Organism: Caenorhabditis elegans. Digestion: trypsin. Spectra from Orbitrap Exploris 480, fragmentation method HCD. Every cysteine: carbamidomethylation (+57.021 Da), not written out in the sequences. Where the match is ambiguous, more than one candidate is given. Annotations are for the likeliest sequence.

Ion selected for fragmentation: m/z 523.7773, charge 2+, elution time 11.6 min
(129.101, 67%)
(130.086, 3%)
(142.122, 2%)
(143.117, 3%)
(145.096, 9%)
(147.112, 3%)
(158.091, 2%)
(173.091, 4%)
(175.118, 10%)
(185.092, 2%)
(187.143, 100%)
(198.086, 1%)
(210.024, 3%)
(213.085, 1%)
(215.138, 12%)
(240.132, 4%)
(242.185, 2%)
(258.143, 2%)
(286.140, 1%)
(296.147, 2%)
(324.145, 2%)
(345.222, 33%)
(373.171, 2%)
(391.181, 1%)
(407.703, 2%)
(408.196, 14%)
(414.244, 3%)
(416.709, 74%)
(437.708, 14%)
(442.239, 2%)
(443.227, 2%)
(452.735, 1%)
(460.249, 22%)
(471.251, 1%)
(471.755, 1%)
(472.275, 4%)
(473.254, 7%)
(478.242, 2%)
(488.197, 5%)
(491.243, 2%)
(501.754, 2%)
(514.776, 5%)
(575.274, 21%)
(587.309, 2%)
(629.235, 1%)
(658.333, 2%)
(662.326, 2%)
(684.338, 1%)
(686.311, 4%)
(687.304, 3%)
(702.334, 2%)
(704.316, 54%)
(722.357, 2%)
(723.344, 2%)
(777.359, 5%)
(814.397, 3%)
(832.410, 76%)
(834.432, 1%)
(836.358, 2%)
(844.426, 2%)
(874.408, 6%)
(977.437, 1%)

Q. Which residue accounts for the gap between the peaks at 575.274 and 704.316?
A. Gap: 129.042 | Match: glutamate (E) | Residue mass: 129.043

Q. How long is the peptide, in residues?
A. Number of residues: 9.

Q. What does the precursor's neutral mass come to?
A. A neutral mass of 1045.540 Da follows from (m/z − 1.00728) × 2.

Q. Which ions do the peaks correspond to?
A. 175.118 (y1 +R); 345.222 (y3 +GI); 460.249 (y4 +N[Deamidated]); 575.274 (y5 +D); 704.316 (y6 +E); 832.410 (y7 +K); 416.709 (y7^2); 473.254 (y8^2 +I); 215.138 (b2 +TI); 472.275 (b4 +KE); 158.091 (y1-NH3); 442.239 (y4-H2O); 686.311 (y6-H2O); 814.397 (y7-H2O); 407.703 (y7-H2O^2); 408.196 (y7-NH3^2); 187.143 (a2); 240.132 (int(KE-H2O)); 242.185 (int(IK)); 258.143 (int(KE)); 286.140 (int(N[Deamidated]GI)); 373.171 (int(KED)); 488.197 (int(KEDN[Deamidated]))

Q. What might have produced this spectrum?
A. TIKEDN[Deamidated]GIR (confidence 0.99)

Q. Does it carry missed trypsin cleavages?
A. The sequence shows 1: after K3.

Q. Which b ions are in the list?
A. b2 and b4.

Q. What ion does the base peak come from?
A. m/z 187.143 corresponds to a2, i.e. the first 2 residues (TI), charge 1+, minus CO.

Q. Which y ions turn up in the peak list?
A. y1, y3, y4, y5, y6, y7 and y8.